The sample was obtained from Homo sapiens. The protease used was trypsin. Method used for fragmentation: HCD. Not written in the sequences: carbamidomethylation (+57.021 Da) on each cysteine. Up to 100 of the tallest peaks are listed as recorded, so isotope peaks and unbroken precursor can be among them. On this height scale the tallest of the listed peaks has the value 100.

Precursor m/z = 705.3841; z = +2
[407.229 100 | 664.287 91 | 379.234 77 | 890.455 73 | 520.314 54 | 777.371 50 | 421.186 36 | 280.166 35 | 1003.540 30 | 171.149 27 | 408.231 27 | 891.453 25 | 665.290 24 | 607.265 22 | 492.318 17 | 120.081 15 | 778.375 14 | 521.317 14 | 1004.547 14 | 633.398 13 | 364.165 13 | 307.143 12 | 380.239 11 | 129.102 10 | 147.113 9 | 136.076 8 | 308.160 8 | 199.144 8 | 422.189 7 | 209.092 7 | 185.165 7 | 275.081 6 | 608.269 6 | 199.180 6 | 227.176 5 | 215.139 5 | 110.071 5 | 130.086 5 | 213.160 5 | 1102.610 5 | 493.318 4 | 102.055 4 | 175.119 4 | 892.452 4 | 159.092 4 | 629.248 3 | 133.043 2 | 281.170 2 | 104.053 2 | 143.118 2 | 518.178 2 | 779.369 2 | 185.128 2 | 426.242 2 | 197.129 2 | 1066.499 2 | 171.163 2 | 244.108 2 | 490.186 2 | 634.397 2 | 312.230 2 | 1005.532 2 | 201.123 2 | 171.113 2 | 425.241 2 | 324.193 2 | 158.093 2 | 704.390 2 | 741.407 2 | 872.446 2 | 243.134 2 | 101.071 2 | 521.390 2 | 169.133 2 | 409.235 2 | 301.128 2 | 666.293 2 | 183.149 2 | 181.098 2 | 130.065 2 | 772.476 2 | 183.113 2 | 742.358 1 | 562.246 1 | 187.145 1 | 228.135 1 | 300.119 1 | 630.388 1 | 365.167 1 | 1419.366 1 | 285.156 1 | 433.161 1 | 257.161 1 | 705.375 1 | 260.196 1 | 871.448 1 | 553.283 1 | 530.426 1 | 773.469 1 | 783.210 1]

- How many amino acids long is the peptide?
  Residue count: 13.

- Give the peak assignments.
  - 147.113: y1
- 307.143: y2
- 364.165: y3
- 421.186: y4
- 607.265: y5
- 664.287: y6
- 777.371: y7
- 890.455: y8
- 1003.540: y9
- 1102.610: y10
- 209.092: b2
- 308.160: b3
- 407.229: b4
- 520.314: b5
- 633.398: b6
- 129.102: y1-H2O
- 130.086: y1-NH3
- 181.098: a2
- 280.166: a3
- 379.234: a4
- 492.318: a5
- 143.118: int(LG-CO)
- 169.133: int(PV-CO)
- 171.113: int(LG)
- 171.149: int(VV-CO)
- 185.165: int(VI-CO)
- 197.129: int(PV)
- 199.144: int(VV)
- 199.180: int(IL-CO)
- 213.160: int(VI)
- 227.176: int(IL)
- 244.108: int(GW)
- 275.081: int(GGC)
- 301.128: int(GWG)
- 312.230: int(VVI)
- 101.071: Q immonium
- 133.043: C(cam) immonium
- 159.092: W immonium
- 281.170: a3 iso1
- 365.167: y3 iso1
- 380.239: a4 iso1
- 408.231: b4 iso1
- 409.235: b4 iso2
- 422.189: y4 iso1
- 493.318: a5 iso1
- 521.317: b5 iso1
- 608.269: y5 iso1
- 634.397: b6 iso1
- 665.290: y6 iso1
- 666.293: y6 iso2
- 778.375: y7 iso1
- 891.453: y8 iso1
- 892.452: y8 iso2
- 1004.547: y9 iso1

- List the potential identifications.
  (pyro)-QPVVILLGWGGCK
P(correct): 99%
Could also be: none close

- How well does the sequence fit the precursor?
  Using the theoretical m/z of 705.3841, one obtains an error of 0.0 ppm.